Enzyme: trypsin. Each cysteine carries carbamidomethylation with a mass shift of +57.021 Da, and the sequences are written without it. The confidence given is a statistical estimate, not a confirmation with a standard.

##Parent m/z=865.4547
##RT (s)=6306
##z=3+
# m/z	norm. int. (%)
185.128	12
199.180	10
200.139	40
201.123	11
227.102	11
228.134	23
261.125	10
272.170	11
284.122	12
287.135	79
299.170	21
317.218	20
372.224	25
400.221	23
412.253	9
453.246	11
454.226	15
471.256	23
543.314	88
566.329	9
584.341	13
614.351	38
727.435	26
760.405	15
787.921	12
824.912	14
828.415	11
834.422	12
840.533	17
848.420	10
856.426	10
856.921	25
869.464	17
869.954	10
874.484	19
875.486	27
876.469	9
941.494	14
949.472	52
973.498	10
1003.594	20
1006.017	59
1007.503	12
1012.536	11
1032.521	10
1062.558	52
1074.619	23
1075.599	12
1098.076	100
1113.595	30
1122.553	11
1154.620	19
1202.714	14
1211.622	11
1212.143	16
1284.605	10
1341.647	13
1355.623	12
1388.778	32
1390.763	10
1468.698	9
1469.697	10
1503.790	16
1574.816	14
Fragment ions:
- 317.218: y3 +GLK
- 543.314: y5 +PE
- 614.351: y6 +A
- 727.435: y7 +L
- 1074.619: y10 +AYI
- 1202.714: y11 +K
- 1388.778: y13 +GE
- 787.921: y15++ +AD
- 869.464: y16++ +Y
- 949.472: y17++ +C
- 1006.017: y18++ +I
- 1062.558: y19++ +L
- 1098.076: y20++ +A
- 1154.620: y21++ +I
- 287.135: b3 +TAN
- 400.221: b4 +I
- 471.256: b5 +A
- 584.341: b6 +L
- 412.253: y8-NH3++
- 453.246: b5-H2O
- 454.226: b5-NH3
- 566.329: b6-H2O
- 372.224: a4
- 185.128: internal-IA
- 200.139: internal-KA
- 227.102: internal-PE
- 228.134: internal-NI
- 284.122: internal-PEG
- 299.170: internal-ANI
Peptide call: TANIALICYADGEKAYILAPEGLK 99%
PTMs: only the fixed ones
Chemical formula: C117H188N28O36S
Theoretical neutral mass: 2593.3462 Da
Share of listed intensity explained: 65%
Cleavages seen: 14 of 23
Observed mass: 2593.342 Da
Residues the ladder does not order: T1-N3, A10-D11, G12-E13, A15-I17, P20-E21, G22-K24